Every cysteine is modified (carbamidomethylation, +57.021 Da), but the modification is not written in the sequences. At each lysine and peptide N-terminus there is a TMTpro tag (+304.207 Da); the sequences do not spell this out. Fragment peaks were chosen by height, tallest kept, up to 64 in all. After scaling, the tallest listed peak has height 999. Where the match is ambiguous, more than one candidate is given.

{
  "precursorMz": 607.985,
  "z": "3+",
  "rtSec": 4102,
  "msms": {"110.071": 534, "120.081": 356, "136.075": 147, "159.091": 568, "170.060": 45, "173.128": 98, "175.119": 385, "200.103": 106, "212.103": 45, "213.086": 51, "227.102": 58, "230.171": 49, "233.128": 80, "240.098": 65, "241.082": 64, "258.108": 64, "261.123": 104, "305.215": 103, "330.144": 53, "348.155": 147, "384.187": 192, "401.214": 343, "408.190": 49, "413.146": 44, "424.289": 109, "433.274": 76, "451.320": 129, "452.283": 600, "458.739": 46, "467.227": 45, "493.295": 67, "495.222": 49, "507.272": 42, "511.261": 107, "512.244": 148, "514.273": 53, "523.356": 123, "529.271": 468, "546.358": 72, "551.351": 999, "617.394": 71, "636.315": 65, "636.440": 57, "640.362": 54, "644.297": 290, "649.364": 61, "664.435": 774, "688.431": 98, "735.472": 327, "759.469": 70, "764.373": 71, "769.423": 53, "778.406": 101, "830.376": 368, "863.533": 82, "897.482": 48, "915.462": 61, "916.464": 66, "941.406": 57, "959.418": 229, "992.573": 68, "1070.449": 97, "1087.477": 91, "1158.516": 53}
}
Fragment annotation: 175.119 y1 | 401.214 y3 | 529.271 y4 | 644.297 y5 | 830.376 y6 | 959.418 y7 | 1087.477 y8 | 1158.516 y9 | 452.283 b1 | 551.351 b2 | 664.435 b3 | 735.472 b4 | 863.533 b5 | 992.573 b6 | 384.187 y3-NH3 | 511.261 y4-H2O | 512.244 y4-NH3 | 941.406 y7-H2O | 1070.449 y8-NH3 | 424.289 a1 | 523.356 a2 | 636.440 a3 | 200.103 int(AQ) | 227.102 int(PE) | 240.098 int(QE-H2O) | 258.108 int(QE) | 120.081 immonium F | 159.091 immonium W | 305.215 cleaved tag
Likeliest peptide: FVLAQEWDQPER
Posterior probability: 99%
Modified residues: only the fixed ones
Monoisotopic mass: 1820.9382 Da
From protein: Integral membrane protein DGCR2/IDD (DGCR2, P98153)
Location: 163-174
Organism: Homo sapiens
Order not shown by the fragments: P10-E11

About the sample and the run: The sample is from Homo sapiens. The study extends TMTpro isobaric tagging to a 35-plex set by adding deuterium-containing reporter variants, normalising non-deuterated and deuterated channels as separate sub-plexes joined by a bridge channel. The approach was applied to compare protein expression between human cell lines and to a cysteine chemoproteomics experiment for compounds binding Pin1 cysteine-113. The proteins had been digested by trypsin. Ion dissociation was performed by HCD.